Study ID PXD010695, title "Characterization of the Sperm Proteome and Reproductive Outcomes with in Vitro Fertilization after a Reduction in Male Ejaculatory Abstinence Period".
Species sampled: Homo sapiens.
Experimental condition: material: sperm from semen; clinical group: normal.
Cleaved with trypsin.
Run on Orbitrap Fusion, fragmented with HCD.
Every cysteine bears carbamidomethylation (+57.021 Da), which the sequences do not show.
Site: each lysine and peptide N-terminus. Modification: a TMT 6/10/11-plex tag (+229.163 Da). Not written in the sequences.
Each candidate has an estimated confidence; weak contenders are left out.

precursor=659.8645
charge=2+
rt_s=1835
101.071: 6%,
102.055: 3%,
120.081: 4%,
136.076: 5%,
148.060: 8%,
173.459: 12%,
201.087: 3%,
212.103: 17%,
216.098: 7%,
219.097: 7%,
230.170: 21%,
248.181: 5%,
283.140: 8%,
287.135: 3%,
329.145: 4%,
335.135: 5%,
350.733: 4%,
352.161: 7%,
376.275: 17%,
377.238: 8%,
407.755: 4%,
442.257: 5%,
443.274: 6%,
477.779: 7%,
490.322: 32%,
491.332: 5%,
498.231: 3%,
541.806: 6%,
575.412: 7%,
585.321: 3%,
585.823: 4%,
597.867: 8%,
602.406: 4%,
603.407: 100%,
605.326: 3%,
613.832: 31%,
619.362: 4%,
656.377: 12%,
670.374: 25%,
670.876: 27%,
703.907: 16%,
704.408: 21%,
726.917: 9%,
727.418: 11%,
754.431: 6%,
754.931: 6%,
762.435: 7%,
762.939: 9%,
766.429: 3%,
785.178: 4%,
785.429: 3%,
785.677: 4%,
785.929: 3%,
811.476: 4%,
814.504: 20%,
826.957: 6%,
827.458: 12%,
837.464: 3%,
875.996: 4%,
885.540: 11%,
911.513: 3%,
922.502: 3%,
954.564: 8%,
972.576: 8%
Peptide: FLIPNASQAE (prob. 0.99)
PTMs: only the fixed ones; Error: +1.0 ppm; Taxon: Homo sapiens; Measured neutral mass: 1317.714 Da; Cleavage: one end was not made by the enzyme; Residues whose order the peaks leave open: P4-N5
Assignments: 603.41 -> b3 | 490.32 -> b2 | 230.17 -> cleaved tag | 814.50 -> b5 | 885.54 -> b6 | 377.24 -> b1 | 283.14 -> internal PNA | 148.06 -> y1 | 954.56 -> b7-18 | 972.58 -> b7 | 219.10 -> y2 | 575.41 -> a3 | 101.07 -> imm Q | 120.08 -> imm F | 329.15 -> y3-18 | 102.06 -> imm E | 498.23 -> internal PNASQ | 201.09 -> y2-18 | 287.14 -> internal ASQ